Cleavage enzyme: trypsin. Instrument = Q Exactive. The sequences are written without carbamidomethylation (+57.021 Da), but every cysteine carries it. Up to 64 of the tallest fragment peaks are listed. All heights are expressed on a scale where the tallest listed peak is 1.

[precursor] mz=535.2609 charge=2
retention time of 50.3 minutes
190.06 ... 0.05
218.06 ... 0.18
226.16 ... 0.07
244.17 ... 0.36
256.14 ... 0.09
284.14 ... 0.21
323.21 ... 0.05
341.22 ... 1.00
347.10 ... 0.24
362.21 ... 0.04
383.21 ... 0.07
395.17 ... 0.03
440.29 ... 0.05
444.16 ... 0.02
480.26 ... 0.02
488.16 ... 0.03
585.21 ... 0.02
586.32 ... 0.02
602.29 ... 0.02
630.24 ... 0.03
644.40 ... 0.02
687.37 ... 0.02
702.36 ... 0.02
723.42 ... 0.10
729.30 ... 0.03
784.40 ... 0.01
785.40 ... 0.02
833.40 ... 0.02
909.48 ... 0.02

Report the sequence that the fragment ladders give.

The precursor appears at m/z 535.2609 with charge 2+; its neutral mass is 1068.507 Da.

y-ion series, C-terminus onward, starting at 19.018 (water plus a proton):
y2 244.17: +225.15 = a gap that fits K + P (order open)
y3 341.22: +97.05 = P
y4 440.29: +99.07 = V
y6 723.42: +283.13 = a gap that fits P + W (order open)
y? 909.48: +186.06 = a gap that fits W, or A + D, or E + G (order open)
Delta mass, final y ion to intact peptide (MH+): 160.03 = C(+57.02)

In the b series, reading runs from the N-terminus and begins at a proton (1.007):
b2 218.06: +217.05 = a gap that fits C(+57.02) + G (order open)
b3 347.10: +129.04 = E
b4 444.16: +97.06 = P
b5 630.24: +186.08 = W
b6 729.30: +99.06 = V
Last b -> MH+ - H2O (whole peptide): 322.20 = a stretch that the mass alone does not identify

From b 218.06, y 909.48 and the neutral mass: 57.02 = G

From these steps alone: CGEPWVP(225.15 Da).

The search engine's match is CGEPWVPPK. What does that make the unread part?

PK weighs 225.148, for the gap of 225.15.
The peptide's calculated mass is 1068.506 Da.

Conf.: secure, 99%
Explained peaks: {"190.06": "a2", "218.06": "b2", "226.16": "y2-H2O", "244.17": "y2", "256.14": "internal PW-CO", "284.14": "internal PW", "323.21": "y3-H2O", "341.22": "y3", "347.10": "b3", "362.21": "y6^2", "383.21": "internal PWV", "440.29": "y4", "444.16": "b4", "480.26": "internal PWVP", "630.24": "b5", "723.42": "y6", "729.30": "b6", "909.48": "y8"}